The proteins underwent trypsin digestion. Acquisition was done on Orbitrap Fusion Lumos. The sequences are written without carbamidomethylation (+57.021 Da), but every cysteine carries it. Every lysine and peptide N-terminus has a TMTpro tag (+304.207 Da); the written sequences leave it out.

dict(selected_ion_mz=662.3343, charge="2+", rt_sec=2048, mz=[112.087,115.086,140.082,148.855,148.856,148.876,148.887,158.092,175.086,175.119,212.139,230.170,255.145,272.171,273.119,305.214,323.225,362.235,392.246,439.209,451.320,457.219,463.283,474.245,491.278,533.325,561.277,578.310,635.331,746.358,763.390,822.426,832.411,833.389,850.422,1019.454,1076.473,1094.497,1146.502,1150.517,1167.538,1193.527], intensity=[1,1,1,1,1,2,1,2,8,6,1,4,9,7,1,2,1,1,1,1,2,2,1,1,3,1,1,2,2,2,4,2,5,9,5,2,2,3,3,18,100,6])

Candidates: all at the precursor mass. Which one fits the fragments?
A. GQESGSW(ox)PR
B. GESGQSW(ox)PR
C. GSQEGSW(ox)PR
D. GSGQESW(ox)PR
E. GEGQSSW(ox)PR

Select B (GESGQSW(ox)PR). Compare the matched b and y ions: 7 for A, 12 for B, 7 for C, 7 for D and 9 for E.

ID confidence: 0.90
Peak identities: imm. R-NH3 112.087, y1-NH3 158.092, y1 175.119, y2-NH3 255.145, y2 272.171, int SGQ 273.119, tag ion 305.214, b1 362.235, y3-NH3 457.219, a2 463.283, y3 474.245, b2 491.278, y4 561.277, b3 578.310, b4 635.331, y6 746.358, b5 763.390, a6 822.426, b6-H2O 832.411, y7 833.389, b6 850.422